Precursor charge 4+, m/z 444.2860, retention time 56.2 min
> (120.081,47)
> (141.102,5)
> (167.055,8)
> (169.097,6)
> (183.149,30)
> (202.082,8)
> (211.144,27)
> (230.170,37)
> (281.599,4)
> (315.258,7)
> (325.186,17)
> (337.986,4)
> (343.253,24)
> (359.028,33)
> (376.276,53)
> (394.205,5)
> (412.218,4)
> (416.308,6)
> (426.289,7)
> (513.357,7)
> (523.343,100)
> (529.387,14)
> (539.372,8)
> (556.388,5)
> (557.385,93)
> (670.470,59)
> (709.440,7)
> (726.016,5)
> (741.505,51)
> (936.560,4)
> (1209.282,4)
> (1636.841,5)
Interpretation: (tmt)-LTLLAPLNSVFK(tmt), 99%
Mods: a TMT 6/10/11-plex tag on the N-terminus and a TMT 6/10/11-plex tag on K12
Elemental formula: C79[13C]8H146N16[15N]2O20
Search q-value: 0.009
Protein: Transforming growth factor-beta-induced protein ig-h3 (TGFBI, Q15582)
Organism: Homo sapiens
Neutral mass: 1773.115 Da
Assigned peaks:
  376.276 y1
  523.343 y2
  709.440 y4
  936.560 y6
  343.253 b1
  557.385 b3
  670.470 b4
  741.505 b5
  426.289 b2-H2O
  539.372 b3-H2O
  315.258 a1
  416.308 a2
  529.387 a3
  141.102 int. AP-CO
  169.097 int. AP
  183.149 int. PL-CO
  202.082 int. NS
  211.144 int. PL
  325.186 int. PLN
  412.218 int. PLNS
  120.081 immonium F
  230.170 intact tag

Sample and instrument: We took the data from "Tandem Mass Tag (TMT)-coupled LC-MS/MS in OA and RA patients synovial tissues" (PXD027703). Sample species: Homo sapiens. Recorded for this sample: run type: fraction series; material: synovial tissue; mixed groups: rheumatoid arthritis pools and osteoarthritis pools; extract: high pH reversed-phase peptide fraction. Peptides were produced with trypsin as the protease. Setup: Q Exactive, HCD.